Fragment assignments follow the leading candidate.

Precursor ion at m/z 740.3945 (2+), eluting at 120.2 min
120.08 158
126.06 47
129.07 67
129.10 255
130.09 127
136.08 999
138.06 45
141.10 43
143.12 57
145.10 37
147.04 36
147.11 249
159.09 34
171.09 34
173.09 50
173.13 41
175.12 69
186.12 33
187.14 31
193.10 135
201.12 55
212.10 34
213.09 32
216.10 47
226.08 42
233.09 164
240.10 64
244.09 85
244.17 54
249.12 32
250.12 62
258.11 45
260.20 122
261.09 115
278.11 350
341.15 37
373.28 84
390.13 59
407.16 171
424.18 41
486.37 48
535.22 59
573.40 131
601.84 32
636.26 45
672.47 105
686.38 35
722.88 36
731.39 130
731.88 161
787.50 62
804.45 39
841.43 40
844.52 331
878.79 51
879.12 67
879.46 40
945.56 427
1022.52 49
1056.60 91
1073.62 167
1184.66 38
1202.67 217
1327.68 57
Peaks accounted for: 129.10 -> y1-H2O | 130.09 -> y1-NH3 | 136.08 -> Y immonium | 147.11 -> y1 | 173.13 -> SL-CO internal | 201.12 -> SL internal | 216.10 -> NE-CO internal | 226.08 -> NE-H2O internal | 240.10 -> EQ-H2O internal | 244.09 -> NE internal | 250.12 -> a2 | 258.11 -> EQ internal | 260.20 -> y2 | 261.09 -> b2-NH3 | 278.11 -> b2 | 373.28 -> y3 | 390.13 -> b3-NH3 | 407.16 -> b3 | 486.37 -> y4 | 535.22 -> b4 | 573.40 -> y5 | 601.84 -> y11++ | 636.26 -> b5 | 672.47 -> y6 | 731.39 -> p-H2O++ | 731.88 -> p-NH3++ | 787.50 -> y7 | 844.52 -> y8 | 945.56 -> y9 | 1056.60 -> y10-NH3 | 1073.62 -> y10 | 1184.66 -> y11-H2O | 1202.67 -> y11
Proposed peptide: YNEQTGDVSLLIK (0.99)
Calculated mass: 1478.7617 Da | Share of listed intensity explained: 75% | Cleavages seen: 11 of 12 | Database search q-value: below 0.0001 | Measured neutral mass: 1478.774 Da

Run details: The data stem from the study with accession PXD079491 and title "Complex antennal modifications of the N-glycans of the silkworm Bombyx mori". This sample is of Bombyx mori origin. Recorded for this sample: extract: HILIC glycopeptide enrichment, trypsin in-solution digest. Proteins were digested with trypsin. Note that the data were acquired on Q Exactive HF with HCD fragmentation.